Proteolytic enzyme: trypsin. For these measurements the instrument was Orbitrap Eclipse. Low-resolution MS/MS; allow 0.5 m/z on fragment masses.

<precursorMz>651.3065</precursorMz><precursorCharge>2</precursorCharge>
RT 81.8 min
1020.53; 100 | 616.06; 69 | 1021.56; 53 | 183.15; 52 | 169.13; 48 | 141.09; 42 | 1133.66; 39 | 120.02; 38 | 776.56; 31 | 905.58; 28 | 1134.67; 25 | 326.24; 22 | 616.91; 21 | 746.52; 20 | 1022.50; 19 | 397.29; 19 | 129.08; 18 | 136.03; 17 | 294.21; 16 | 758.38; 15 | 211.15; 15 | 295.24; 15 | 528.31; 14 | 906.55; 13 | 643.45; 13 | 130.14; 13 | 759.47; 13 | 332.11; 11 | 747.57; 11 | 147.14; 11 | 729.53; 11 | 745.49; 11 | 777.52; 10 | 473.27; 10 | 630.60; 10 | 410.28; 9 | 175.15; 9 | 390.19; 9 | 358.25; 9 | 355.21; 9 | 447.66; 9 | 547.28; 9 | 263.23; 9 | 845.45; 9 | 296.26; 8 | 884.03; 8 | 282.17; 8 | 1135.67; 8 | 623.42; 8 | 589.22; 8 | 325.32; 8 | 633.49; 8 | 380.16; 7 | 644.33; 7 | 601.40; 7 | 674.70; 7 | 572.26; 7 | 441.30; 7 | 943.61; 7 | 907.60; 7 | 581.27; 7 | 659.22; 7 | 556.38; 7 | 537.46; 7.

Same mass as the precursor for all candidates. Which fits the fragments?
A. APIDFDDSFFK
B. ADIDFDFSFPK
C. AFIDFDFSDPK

Candidate A, APIDFDDSFFK.

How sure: 0.99
Fragment matches: 120.02: imm(F) | 141.09: a2 | 147.14: y1 | 169.13: b2 | 282.17: b3 | 294.21: y2 | 397.29: b4 | 441.30: y3 | 528.31: y4 | 616.06: y10++ | 643.45: y5 | 758.38: y6 | 905.58: y7 | 906.55: y7 isotope | 1020.53: y8 | 1021.56: y8 isotope | 1133.66: y9 | 1134.67: y9 isotope